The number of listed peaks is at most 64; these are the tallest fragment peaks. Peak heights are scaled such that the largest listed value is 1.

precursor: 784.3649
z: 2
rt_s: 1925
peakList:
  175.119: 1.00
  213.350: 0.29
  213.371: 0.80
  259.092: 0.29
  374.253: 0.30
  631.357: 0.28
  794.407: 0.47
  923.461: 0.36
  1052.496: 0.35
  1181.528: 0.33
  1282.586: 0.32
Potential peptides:
* GDITEEEYEQAKR 99%
Explained intensity: 77%
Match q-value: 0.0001
Annotated peaks: 175.119 = y1, 374.253 = y3, 631.357 = y5, 794.407 = y6, 923.461 = y7, 1052.496 = y8, 1181.528 = y9, 1282.586 = y10, 259.092 = internal-EE

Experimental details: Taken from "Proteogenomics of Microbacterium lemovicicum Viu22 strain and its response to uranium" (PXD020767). The sample material stems from Microbacterium sp. LEw-1055. Proteins separated by SDS-PAGE, bands sliced and digested with trypsin; peptides analysed by nanoLC-MS/MS on a Q Exactive HF with a 180-min gradient. Recorded for this sample: strain: Viu22. The peptides come from proteins digested with trypsin. MS used: Q Exactive HF.